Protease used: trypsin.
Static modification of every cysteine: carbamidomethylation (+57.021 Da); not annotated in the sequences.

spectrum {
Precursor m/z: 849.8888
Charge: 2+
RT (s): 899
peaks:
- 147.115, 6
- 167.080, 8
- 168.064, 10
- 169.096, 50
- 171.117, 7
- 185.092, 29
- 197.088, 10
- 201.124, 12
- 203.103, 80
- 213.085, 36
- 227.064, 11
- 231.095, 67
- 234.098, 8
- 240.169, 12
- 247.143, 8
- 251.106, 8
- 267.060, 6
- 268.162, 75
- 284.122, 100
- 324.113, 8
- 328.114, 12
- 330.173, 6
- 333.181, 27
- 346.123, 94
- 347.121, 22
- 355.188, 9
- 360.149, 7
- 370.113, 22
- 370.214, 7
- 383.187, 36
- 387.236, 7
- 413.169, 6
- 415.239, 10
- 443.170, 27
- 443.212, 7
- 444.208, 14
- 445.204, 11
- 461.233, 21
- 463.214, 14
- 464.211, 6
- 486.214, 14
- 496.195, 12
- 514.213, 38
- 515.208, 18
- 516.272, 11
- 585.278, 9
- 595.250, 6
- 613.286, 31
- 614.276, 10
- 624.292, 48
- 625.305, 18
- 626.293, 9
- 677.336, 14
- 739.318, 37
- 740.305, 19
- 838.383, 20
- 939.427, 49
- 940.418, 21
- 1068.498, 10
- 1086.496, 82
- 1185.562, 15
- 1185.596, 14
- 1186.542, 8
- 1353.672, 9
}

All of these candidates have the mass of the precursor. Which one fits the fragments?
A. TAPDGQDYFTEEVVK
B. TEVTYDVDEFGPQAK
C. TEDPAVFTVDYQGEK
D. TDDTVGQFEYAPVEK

C; TEDPAVFTVDYQGEK.

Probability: 99%
Peak annotations: 284.122 is int(DPA); 346.123 is b3; 1086.496 is y9; 203.103 is a2; 268.162 is int(PAV); 231.095 is b2; 169.096 is int(PA); 939.427 is y8; 624.292 is y5; 514.213 is b5; 739.318 is y6; 383.187 is int(DPAV); 213.085 is b2-H2O; 613.286 is b6; 443.170 is b4; 333.181 is y3; 347.121 is b3 M+1; 461.233 is y4; 940.418 is y8 M+1; 838.383 is y7; 625.305 is y5 M+1; 515.208 is b5 M+1; 1185.562 is y10; 444.208 is y4-NH3; 677.336 is y12^2+; 463.214 is int(FTVD); 486.214 is a5; 201.124 is int(TV); 328.114 is b3-H2O; 496.195 is b5-H2O; 516.272 is int(PAVFT); 1068.498 is y9-H2O; 1353.672 is y12; 585.278 is a6; 247.143 is int(VF); 443.212 is y4-H2O; 147.115 is y1; 595.250 is b6-H2O; 464.211 is int(FTVD) M+1; 413.169 is int(EDPA)